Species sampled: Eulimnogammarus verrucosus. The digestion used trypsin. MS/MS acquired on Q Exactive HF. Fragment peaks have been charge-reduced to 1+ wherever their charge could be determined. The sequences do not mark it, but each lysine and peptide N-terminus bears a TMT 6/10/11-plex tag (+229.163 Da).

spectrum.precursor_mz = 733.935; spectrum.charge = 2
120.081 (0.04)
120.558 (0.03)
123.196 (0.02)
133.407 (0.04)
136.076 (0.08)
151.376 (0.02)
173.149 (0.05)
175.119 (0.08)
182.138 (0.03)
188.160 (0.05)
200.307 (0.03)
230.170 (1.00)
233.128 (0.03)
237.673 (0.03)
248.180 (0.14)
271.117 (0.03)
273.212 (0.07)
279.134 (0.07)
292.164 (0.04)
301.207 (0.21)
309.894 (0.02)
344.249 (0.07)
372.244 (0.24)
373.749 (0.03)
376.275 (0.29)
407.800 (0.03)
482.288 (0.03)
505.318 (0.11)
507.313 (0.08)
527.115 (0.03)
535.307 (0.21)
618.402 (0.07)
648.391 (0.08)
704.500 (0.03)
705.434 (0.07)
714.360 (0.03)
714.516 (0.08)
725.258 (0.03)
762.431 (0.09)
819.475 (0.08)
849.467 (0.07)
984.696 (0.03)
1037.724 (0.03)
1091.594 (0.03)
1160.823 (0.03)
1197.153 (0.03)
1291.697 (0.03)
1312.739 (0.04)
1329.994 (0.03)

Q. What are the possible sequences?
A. AAYINSIEK
Confidence in the match: 99%

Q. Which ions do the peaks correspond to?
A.
230.17  intact tag
376.28  y1
372.24  b2
535.31  b3
301.21  b1
505.32  y2
762.43  b5
136.08  immonium Y
507.31  a3
819.48  y5
648.39  b4
618.40  y3
273.21  a1
344.25  a2
705.43  y4
849.47  b6
1091.59  b8

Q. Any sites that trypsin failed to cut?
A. Missed cleavages: none.

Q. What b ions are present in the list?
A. b1, b2, b3, b4, b5, b6 and b8.